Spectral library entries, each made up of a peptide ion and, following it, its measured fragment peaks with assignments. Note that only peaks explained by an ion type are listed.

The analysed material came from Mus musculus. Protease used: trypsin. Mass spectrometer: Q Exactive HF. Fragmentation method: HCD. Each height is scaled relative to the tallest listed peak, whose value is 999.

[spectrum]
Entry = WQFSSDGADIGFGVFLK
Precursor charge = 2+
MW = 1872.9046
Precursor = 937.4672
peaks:
1) 120.081: 211 (imm(F))
2) 129.103: 86 (y1-H2O)
3) 130.087: 54 (y1-NH3)
4) 147.113: 105 (y1)
5) 159.092: 999 (imm(W))
6) 260.197: 96 (y2)
7) 287.151: 55 (a2)
8) 298.119: 478 (b2-NH3)
9) 304.166: 74 (int(FGV))
10) 315.146: 364 (b2)
11) 361.187: 39 (int(GFGV))
12) 407.266: 206 (y3)
13) 462.214: 49 (b3)
14) 506.335: 42 (y4)
15) 563.357: 145 (y5)
16) 710.425: 52 (y6)
17) 767.447: 185 (y7)
18) 880.531: 105 (y8)
19) 881.534: 114 (y8 iso1)
20) 995.559: 45 (y9)
21) 1123.616: 76 (y11)
22) 1124.620: 91 (y11 iso1)
Match confidence: near certain

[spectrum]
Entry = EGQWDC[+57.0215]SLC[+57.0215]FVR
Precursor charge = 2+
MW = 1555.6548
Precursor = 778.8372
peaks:
1) 120.081: 283 (imm(F))
2) 159.092: 686 (imm(W))
3) 169.061: 418 (b2-H2O)
4) 175.119: 769 (y1)
5) 186.088: 463 (int(GQ))
6) 274.188: 189 (y2)
7) 297.120: 706 (b3-H2O)
8) 302.113: 97 (int(WD))
9) 308.107: 90 (int(C[+57.0215]F))
10) 315.130: 226 (b3)
11) 421.256: 270 (y3)
12) 483.199: 151 (b4-H2O)
13) 581.287: 489 (y4)
14) 694.374: 265 (y5)
15) 781.405: 599 (y6)
16) 941.434: 930 (y7)
17) 1056.463: 999 (y8)
18) 1242.544: 430 (y9)
Match confidence: near certain

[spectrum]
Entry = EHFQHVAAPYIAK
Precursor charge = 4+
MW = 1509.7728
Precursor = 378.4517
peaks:
1) 110.072: 383 (imm(H))
2) 120.081: 999 (imm(F))
3) 129.103: 749 (y1-H2O)
4) 130.087: 326 (y1-NH3)
5) 136.076: 429 (imm(Y))
6) 147.113: 384 (y1)
7) 200.140: 52 (y2-H2O)
8) 201.124: 56 (y2-NH3)
9) 218.150: 134 (y2)
10) 242.150: 103 (int(VAA))
11) 249.098: 99 (b2-H2O)
12) 267.109: 61 (b2)
13) 285.135: 81 (int(HF))
14) 308.172: 52 (int(HVA))
15) 331.234: 70 (y3)
16) 425.204: 59 (b7²⁺)
17) 679.295: 69 (b5)
Match confidence: near certain

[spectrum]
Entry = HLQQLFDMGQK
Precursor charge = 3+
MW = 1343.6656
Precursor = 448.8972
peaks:
1) 110.072: 251 (imm(H))
2) 120.081: 999 (imm(F))
3) 129.103: 245 (y1-H2O)
4) 130.086: 71 (y1-NH3)
5) 147.113: 120 (y1)
6) 219.080: 63 (int(DM-CO))
7) 223.156: 78 (a2)
8) 235.108: 66 (int(FD-CO))
9) 247.075: 48 (int(DM))
10) 251.151: 240 (b2)
11) 258.145: 101 (y2-NH3)
12) 263.103: 145 (int(FD))
13) 332.193: 62 (y3)
14) 361.199: 201 (b3-H2O)
15) 379.209: 60 (b3)
16) 463.234: 108 (y4)
17) 507.268: 137 (b4)
18) 578.262: 137 (y5)
19) 725.330: 90 (y6)
Match confidence: near certain